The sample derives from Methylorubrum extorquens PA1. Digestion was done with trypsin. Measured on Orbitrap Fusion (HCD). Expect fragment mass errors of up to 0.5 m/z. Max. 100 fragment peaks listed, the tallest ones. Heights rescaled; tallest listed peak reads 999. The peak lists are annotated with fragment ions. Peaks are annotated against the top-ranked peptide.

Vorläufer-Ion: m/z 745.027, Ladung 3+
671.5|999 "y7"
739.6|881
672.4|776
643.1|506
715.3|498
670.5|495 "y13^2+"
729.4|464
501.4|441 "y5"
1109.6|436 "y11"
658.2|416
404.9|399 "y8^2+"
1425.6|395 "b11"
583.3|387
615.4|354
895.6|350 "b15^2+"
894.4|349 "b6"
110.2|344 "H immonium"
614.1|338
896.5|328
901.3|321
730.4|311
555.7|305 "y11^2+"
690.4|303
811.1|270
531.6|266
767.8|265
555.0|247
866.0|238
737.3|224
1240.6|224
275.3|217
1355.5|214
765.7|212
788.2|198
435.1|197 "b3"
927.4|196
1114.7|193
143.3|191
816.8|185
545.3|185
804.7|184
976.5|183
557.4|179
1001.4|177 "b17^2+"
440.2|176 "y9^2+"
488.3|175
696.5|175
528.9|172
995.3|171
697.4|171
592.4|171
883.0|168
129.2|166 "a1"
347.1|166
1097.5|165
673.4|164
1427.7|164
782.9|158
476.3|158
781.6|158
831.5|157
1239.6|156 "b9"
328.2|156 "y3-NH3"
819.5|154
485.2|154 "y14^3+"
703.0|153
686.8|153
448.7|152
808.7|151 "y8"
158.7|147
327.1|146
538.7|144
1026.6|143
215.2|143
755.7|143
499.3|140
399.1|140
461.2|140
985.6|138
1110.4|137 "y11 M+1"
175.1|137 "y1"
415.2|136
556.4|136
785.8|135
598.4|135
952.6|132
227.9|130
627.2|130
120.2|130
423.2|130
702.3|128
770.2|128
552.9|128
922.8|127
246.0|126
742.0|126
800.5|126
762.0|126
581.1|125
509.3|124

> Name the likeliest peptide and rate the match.
RYDC(cam)WLMVDDAHGLGVLGR - high

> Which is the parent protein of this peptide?
8-amino-7-oxononanoate synthase (rkpG, A0A1S1P5A9), residues 248 to 266.

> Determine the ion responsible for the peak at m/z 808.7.
The signal at m/z 808.7 corresponds to y8, namely the last 8 residues (HGLGVLGR), charge 1+.

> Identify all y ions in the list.
y1, y5, y7, y8, y9, y11, y13 and y14.